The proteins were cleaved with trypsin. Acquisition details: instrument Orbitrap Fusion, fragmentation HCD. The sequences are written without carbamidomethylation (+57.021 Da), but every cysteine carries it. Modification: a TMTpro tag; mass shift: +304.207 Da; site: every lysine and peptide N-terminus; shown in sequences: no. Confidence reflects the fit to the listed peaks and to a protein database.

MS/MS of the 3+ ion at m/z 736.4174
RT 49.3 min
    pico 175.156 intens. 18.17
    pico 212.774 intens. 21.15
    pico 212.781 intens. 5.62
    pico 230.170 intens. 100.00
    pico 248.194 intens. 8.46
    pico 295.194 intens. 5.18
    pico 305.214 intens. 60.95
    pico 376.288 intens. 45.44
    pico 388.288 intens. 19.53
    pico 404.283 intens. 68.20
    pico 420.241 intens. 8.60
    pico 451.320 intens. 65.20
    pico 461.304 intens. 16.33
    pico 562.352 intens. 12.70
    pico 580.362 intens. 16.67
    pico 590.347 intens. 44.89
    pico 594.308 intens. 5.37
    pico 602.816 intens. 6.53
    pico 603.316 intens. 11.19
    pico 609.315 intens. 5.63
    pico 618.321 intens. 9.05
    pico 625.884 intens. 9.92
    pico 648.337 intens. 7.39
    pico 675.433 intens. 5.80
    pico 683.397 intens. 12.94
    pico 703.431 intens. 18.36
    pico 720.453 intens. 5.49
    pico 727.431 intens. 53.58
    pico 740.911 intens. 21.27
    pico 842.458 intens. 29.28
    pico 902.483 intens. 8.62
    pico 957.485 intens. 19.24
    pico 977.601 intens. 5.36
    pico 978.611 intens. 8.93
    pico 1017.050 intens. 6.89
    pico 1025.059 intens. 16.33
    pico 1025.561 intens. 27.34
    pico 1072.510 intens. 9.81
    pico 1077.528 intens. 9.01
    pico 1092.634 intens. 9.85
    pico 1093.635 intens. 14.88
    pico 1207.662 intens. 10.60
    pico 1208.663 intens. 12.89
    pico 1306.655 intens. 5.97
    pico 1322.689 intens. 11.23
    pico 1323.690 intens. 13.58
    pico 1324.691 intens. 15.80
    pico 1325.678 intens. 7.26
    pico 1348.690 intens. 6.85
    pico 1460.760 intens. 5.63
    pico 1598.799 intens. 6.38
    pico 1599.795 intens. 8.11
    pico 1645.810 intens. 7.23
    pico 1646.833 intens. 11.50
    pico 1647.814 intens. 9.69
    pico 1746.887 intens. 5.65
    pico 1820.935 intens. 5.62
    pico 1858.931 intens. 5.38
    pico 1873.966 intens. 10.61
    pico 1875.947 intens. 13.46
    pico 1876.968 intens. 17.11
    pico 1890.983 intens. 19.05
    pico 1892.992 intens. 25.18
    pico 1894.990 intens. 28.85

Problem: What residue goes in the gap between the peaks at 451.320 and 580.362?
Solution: Subtraction gives 129.042, which matches the residue mass of glutamate (E) (129.043).

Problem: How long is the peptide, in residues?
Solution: 11 residues.

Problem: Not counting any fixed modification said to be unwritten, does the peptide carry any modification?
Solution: The answer is no.

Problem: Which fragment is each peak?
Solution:
cleaved tag	305.214
a1	376.288
b1	404.283
y1	451.320
b2	461.304
a3	562.352
y2	580.362
b3	590.347
b6++	625.884
a4	675.433
b7++	683.397
b4	703.431
y3	727.431
b8++	740.911
y4	842.458
y10++	902.483
y5	957.485
y6	1072.510

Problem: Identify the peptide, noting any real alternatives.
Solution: VGELKDDDFEK
Est. probability: 0.99
Close rivals: none